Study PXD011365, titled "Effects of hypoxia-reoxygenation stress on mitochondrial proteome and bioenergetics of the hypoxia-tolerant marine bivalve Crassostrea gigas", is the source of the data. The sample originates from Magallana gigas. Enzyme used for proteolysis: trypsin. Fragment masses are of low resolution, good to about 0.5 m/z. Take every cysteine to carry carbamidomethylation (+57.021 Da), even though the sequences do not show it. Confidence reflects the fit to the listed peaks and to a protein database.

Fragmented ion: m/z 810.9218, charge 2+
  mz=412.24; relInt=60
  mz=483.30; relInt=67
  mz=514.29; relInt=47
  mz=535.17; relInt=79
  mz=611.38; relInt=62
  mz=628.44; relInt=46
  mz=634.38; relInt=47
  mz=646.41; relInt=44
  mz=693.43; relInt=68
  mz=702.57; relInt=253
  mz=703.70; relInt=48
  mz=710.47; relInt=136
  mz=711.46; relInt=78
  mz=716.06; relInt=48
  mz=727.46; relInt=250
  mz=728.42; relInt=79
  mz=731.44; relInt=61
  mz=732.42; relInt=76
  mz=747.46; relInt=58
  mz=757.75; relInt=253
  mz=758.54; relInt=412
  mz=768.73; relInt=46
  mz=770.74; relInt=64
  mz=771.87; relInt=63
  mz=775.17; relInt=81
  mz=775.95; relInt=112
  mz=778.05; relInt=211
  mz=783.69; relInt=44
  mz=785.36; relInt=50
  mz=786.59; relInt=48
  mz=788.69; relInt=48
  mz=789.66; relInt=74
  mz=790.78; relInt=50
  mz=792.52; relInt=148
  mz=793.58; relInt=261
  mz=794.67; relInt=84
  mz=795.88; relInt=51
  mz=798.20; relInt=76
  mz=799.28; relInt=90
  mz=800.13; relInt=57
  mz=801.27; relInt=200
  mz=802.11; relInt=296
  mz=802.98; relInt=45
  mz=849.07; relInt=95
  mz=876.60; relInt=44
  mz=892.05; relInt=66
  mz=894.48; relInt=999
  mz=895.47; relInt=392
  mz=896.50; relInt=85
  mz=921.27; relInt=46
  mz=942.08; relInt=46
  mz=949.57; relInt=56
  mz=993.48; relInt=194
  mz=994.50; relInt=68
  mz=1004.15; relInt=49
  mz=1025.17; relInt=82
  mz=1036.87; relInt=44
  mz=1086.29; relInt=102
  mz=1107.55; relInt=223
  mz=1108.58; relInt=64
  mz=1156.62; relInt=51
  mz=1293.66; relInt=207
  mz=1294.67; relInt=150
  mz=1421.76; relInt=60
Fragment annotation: b4 (514.29) | y5 (535.17) | b5-NH3 (611.38) | b5 (628.44) | y6 (634.38) | b12 2+ or y12-H2O 2+ (702.57) | b6-NH3 (710.47) | b6 (727.46) | b6 13C (728.42) | p-H2O 2+ (802.11) | y8 (894.48) | y8 13C (895.47) | y9 (993.48) | y9 13C (994.50) | y10 (1107.55) | y10 13C (1108.58) | y11 (1293.66) | y11 13C (1294.67) | y12 (1421.76)
Candidate peptides: {"AKQWNVPYVETSAK": 0.99}
Modified residues: none
Calculated mass: 1619.8308 Da
Precursor mass error: -1.1 ppm
Explained intensity: 48%
Bond coverage: 7 of 13
Source protein: small monomeric GTPase (CGI_10017805, K1QZH4)
Measured neutral mass: 1619.829 Da